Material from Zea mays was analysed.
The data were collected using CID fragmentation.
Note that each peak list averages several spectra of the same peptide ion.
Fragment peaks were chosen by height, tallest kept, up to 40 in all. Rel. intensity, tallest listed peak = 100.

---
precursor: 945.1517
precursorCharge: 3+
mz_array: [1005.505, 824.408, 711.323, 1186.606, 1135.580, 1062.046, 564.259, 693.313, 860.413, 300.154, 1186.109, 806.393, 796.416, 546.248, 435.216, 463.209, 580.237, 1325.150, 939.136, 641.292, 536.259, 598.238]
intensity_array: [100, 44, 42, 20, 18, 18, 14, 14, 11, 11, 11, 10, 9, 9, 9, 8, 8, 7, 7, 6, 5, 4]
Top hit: IADYTFIPVEQGEGLQVLHYEVGQK - strong
Calculated monoisotopic mass: 2832.4334 Da
Stretches of unproven order: I1-A2, P8-L18, H19-K25
Peak labels:
300.154,b3
435.216,a4
463.209,b4
536.259,a5
546.248,b5-18
564.259,b5
693.313,b6-18
711.323,b6
796.416,a7
806.393,b7-18
824.408,b7
860.413,y7
939.136,precursor-18^3
1005.505,y18^2
1062.046,y19^2
1135.580,y20^2
1186.109,y21^2
1186.606,y21^2 13C
1325.150,y23^2